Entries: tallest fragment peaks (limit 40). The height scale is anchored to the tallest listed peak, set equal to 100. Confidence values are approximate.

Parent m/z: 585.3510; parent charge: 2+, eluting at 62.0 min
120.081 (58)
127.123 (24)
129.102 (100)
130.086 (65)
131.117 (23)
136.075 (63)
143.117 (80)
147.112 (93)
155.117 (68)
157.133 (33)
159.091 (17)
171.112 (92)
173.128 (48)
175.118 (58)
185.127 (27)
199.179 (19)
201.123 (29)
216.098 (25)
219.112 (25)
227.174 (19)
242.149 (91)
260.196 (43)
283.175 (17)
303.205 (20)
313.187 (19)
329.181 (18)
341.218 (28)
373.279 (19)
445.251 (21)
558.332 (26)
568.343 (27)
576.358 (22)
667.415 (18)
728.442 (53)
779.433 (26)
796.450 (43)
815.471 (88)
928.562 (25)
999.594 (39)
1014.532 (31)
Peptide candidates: {"AVALSGLLAAQR": 0.99}
Modified residues: none
Formula: C51H92N16O15
Calculated monoisotopic mass: 1168.6928 Da
Precursor mass error: -4.6 ppm
Bond coverage: 7 of 11
Species: Mus musculus
Specificity: one end was not made by the enzyme
Order taken from the database: A1-V2, G6-L7, A9-Q11
Peak labels: 175.118 -> y1; 445.251 -> y4; 558.332 -> y5; 728.442 -> y7; 815.471 -> y8; 928.562 -> y9; 999.594 -> y10; 171.112 -> b2; 242.149 -> b3; 143.117 -> a2; 329.181 -> internal-ALSG

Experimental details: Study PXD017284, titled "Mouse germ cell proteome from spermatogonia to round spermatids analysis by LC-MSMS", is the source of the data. Sample: Mus musculus. The peptides come from proteins digested with trypsin. Setup: Q Exactive HF, HCD.